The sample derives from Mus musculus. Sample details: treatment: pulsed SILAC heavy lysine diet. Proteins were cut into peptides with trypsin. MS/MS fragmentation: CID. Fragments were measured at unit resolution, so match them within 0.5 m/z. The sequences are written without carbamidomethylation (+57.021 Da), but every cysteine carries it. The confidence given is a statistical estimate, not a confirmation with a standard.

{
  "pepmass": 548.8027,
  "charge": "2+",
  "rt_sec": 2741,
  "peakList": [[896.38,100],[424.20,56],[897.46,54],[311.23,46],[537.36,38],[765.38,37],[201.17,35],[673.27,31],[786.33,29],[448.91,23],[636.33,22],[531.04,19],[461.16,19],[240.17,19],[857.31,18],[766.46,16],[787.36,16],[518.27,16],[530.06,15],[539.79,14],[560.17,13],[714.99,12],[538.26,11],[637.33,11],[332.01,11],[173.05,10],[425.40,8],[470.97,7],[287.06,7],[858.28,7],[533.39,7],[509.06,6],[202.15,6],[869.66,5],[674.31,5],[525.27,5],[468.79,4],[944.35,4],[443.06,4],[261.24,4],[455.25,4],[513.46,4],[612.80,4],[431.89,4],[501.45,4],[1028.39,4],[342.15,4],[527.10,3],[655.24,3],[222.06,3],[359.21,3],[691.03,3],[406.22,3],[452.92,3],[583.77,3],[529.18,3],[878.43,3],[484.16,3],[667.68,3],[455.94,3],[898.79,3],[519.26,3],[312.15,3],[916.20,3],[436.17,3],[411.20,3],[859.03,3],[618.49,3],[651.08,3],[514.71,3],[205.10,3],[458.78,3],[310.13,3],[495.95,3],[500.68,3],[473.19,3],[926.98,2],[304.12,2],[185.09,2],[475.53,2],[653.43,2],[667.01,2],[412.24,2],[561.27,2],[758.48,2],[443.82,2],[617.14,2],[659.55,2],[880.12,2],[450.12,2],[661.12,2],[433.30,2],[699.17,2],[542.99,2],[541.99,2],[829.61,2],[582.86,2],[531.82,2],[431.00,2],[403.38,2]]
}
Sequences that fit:
1. AEMEVLLASK[+6.0201]	0.99
Calculated monoisotopic mass: 1095.5941 Da
Precursor mass error: -3.0 ppm
Share of listed intensity explained: 71%
Source protein: Plectin (Plec, Q9QXS1)
Residues: 1907-1916
Neutral mass: 1095.591 Da
Matched peaks: 896.38: y_8+, 424.20: y_4+, 897.46: y_8+ isotope, 311.23: y_3+, 537.36: y_5+, 765.38: y_7+, 201.17: b_2+, 673.27: b_6+, 786.33: b_7+, 448.91: y_8++, 636.33: y_6+, 461.16: b_4+, 240.17: y_2+, 857.31: b_8+, 766.46: y_7+ isotope, 787.36: b_7+ isotope, 539.79: p-H2O++, 560.17: b_5+, 538.26: y_5+ isotope, 637.33: y_6+ isotope, 332.01: b_3+, 173.05: a_2+, 858.28: b_8+ isotope, 674.31: b_6+ isotope, 944.35: b_9+, 443.06: b_4-H2O+, 655.24: b_6-H2O+, 222.06: y_2-H2O+, 406.22: y_4-H2O+, 878.43: y_8-H2O+, 304.12: a_3+, 561.27: b_5+ isotope